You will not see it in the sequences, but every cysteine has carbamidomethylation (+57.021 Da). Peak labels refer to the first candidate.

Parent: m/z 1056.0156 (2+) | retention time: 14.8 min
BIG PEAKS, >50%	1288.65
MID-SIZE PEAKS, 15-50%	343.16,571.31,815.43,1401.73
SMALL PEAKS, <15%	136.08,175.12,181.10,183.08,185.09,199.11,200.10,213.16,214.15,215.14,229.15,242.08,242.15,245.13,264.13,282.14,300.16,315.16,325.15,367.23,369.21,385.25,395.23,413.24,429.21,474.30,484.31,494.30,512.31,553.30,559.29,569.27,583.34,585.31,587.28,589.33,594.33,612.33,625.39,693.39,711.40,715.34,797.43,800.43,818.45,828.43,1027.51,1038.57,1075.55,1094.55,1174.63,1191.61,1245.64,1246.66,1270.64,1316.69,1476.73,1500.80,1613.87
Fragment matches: y1 = 175.12, y3 = 385.25, y7 = 818.45, y9 = 1075.55, y10 = 1174.63, y11 = 1245.64, y12 = 1316.69, y13 = 1476.73, y7-H2O = 800.43, b3-H2O = 242.08, immonium Y = 136.08
Assignment: DSGVYLCAAVEQGFTQPLR
Probability: 90%
Mods: only the fixed ones | Formula: C92H143N25O30S | Share of listed intensity explained: 9% | Bonds covered: 8 of 18 | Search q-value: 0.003 | Neutral mass: 2110.017 Da

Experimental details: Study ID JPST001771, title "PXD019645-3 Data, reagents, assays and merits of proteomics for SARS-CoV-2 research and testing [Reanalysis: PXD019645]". Recorded for this sample: material: cells. Peptides were generated by digestion with trypsin. Tandem mass spectra were obtained on Orbitrap Fusion Lumos.